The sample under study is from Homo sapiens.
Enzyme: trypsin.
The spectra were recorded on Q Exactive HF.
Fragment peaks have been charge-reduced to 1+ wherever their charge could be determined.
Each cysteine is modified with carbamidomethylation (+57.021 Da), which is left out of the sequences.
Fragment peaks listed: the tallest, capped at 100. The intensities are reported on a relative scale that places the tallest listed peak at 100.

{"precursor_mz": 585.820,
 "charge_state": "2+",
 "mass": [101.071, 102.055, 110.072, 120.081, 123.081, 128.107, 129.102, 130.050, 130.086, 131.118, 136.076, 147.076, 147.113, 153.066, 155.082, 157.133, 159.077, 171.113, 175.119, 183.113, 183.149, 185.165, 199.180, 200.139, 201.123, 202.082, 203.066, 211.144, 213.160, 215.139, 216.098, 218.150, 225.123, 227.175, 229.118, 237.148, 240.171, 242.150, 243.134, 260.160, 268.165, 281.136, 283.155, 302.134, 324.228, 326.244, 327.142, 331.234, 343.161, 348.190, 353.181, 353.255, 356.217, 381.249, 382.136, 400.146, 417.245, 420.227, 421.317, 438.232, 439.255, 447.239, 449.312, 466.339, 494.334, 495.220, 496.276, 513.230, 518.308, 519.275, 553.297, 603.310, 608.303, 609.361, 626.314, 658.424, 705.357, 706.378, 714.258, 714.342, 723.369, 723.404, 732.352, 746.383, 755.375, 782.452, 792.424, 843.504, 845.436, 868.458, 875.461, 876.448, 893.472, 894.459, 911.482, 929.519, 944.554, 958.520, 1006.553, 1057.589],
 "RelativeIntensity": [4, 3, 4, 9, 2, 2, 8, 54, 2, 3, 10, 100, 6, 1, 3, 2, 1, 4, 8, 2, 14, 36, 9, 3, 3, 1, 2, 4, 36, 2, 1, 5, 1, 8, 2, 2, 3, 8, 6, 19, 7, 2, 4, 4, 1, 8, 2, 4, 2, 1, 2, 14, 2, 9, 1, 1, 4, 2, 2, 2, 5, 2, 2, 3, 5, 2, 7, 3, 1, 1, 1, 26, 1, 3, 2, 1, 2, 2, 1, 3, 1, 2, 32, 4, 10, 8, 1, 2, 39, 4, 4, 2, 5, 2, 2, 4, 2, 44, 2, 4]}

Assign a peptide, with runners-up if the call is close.
IGPILDNSTLQ [99%]

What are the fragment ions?
147.076: y1, 130.050: y1-NH3, 260.160: y2, 353.255: a4, 381.249: b4, 242.150: y2-H2O, 268.165: b3, 243.134: y2-NH3, 893.472: b9-H2O, 494.334: b5, 439.255: int PILD, 101.071: imm Q, 171.113: b2, 466.339: a5, 240.171: a3, 609.361: b6, 706.378: b7-NH3, 911.482: b9, 723.404: b7, 894.459: b9-NH3, 343.161: int LDN, 1006.553: b10-H2O, 792.424: b8-H2O, 324.228: int PIL, 553.297: int PILDN

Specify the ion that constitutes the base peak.
That's y1 at m/z 147.076, in other words the last residue (Q), charge 1+.

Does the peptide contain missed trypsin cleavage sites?
No.

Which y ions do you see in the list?
y1 and y2.

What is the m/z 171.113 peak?
The signal at m/z 171.113 corresponds to b2, namely the first 2 residues (IG), charge 1+.